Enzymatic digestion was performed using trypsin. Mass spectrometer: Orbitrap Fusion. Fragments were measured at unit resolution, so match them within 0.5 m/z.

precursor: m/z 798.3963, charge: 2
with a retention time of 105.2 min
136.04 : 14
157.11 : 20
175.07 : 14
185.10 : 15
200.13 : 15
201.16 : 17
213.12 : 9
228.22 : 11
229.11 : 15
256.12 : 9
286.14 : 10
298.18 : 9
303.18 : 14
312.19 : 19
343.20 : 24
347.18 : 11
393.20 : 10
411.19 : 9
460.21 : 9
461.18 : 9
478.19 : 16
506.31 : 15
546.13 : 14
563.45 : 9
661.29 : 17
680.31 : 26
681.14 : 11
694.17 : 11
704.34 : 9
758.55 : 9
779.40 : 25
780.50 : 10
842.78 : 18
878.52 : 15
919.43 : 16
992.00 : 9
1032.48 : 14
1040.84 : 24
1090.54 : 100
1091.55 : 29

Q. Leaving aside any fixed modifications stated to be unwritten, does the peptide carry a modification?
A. No, nothing to report.

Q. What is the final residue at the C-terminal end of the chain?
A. Arginine, i.e. R.

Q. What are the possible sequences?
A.
#1 DLGGYPDVVGPFFGR (confidence 99%)

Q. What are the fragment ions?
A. {"immonium Y": 136.04, "y1-H2O": 157.11, "y1": 175.07, "a2": 201.16, "b2": 229.11, "b3": 286.14, "b4": 343.20, "a5": 478.19, "b5": 506.31, "y6": 680.31, "y6+i": 681.14, "y7": 779.40, "y7+i": 780.50, "y8": 878.52, "y10": 1090.54, "y10+i": 1091.55}

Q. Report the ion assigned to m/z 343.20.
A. The peak at m/z 343.20 comes from b4, that is, the first 4 residues (DLGG), charge 1+.

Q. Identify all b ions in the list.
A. b2, b3, b4 and b5.

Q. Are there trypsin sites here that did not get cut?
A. There are none.